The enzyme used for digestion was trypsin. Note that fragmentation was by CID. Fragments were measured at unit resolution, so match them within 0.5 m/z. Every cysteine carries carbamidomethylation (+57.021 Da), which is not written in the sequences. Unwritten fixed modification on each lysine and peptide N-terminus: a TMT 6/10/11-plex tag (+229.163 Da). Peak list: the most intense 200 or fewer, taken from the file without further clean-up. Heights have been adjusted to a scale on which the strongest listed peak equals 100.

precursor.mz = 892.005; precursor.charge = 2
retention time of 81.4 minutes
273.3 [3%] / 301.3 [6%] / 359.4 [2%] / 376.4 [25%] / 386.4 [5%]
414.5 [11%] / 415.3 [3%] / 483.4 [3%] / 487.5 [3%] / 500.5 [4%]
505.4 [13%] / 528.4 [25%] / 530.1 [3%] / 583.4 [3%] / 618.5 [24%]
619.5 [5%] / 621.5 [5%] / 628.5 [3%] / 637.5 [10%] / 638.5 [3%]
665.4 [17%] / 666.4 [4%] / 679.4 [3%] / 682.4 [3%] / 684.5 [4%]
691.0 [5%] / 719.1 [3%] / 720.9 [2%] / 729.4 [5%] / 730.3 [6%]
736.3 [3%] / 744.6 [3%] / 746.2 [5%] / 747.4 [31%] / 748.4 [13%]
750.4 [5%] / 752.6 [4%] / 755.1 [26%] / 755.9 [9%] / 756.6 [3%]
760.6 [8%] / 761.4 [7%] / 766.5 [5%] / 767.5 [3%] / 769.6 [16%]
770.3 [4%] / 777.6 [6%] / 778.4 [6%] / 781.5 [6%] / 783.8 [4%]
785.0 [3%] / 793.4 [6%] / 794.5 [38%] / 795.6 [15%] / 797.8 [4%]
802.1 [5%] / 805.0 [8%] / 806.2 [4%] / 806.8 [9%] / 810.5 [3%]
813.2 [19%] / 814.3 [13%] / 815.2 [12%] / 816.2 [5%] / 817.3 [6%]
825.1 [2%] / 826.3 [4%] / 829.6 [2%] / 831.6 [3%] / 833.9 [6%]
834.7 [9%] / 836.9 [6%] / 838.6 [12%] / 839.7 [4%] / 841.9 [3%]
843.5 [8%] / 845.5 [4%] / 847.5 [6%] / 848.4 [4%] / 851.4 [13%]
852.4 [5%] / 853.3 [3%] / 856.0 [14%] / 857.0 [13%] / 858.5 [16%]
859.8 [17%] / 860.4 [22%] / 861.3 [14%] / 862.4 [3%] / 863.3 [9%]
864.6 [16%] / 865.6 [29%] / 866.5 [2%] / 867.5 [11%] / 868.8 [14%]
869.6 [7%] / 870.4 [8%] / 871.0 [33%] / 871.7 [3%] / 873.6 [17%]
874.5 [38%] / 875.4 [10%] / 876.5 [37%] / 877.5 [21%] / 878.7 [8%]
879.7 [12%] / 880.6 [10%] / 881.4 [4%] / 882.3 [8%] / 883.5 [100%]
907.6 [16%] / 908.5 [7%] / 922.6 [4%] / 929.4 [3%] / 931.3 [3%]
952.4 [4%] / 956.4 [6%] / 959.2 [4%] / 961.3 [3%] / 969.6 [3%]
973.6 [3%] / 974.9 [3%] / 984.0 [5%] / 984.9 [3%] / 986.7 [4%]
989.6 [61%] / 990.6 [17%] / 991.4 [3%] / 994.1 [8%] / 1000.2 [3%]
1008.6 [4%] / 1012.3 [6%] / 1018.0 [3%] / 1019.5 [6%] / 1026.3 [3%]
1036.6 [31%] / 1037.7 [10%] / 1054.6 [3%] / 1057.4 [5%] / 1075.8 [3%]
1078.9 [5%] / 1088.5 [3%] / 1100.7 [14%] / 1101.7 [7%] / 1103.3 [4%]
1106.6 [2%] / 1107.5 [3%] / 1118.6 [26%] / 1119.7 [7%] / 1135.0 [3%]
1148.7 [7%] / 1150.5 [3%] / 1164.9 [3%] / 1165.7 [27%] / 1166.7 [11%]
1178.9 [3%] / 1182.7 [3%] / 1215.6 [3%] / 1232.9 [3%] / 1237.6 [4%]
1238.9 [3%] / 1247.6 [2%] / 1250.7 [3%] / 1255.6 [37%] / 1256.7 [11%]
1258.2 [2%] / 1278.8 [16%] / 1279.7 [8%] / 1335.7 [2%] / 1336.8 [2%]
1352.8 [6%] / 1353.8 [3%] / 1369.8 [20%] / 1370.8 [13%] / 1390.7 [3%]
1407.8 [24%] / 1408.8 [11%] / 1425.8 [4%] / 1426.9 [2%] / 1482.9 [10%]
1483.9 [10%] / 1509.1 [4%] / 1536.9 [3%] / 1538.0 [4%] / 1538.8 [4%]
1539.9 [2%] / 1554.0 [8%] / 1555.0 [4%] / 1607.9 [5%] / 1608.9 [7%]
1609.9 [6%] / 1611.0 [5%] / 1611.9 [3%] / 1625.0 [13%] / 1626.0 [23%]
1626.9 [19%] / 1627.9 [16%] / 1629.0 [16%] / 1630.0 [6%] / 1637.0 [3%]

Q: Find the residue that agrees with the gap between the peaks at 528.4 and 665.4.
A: The spacing comes out at 137.0. That corresponds to histidine (H), residue mass 137.1.

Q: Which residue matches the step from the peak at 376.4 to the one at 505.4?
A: Subtraction gives 129.0, which matches the residue mass of glutamate (E) (129.0).

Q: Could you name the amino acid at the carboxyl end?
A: Lysine, K.

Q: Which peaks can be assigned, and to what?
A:
  989.6 y(6)
  794.5 b(5)
  876.5 y(5)
  1255.6 y(8)
  747.4 y(4)
  1036.6 b(7)
  1165.7 b(8)
  1118.6 y(7)
  528.4 b(3)
  376.4 y(1)
  618.5 y(3)
  1407.8 b(10)
  877.5 y(5) isotope
  1369.8 y(9)
  990.6 y(6) isotope
  665.4 b(4)
  907.6 b(6)
  858.5 y(5)-18
  1278.8 b(9)
  795.6 b(5) isotope
  1100.7 y(7)-18
  748.4 y(4) isotope
  1370.8 y(9) isotope
  505.4 y(2)
  1166.7 b(8) isotope
  1408.8 b(10) isotope
  1256.7 y(8) isotope
  414.5 b(2)
  1037.7 b(7) isotope
  637.5 a(4)
  1483.9 y(10) isotope
  1482.9 y(10)
  1279.7 b(9) isotope
  908.5 b(6) isotope
  1119.7 y(7) isotope
  1352.8 y(9)-17
  301.3 b(1)
  619.5 y(3) isotope
  386.4 a(2)
  666.4 b(4) isotope
  1353.8 y(9)-17 isotope
  1390.7 b(10)-17
  415.3 b(2) isotope
  273.3 a(1)

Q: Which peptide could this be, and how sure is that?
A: ALNHEIEELEK (confidence 0.99)

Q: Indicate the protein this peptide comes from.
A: Structural maintenance of chromosomes protein 2 (SMC2, O95347), residues 276 to 286.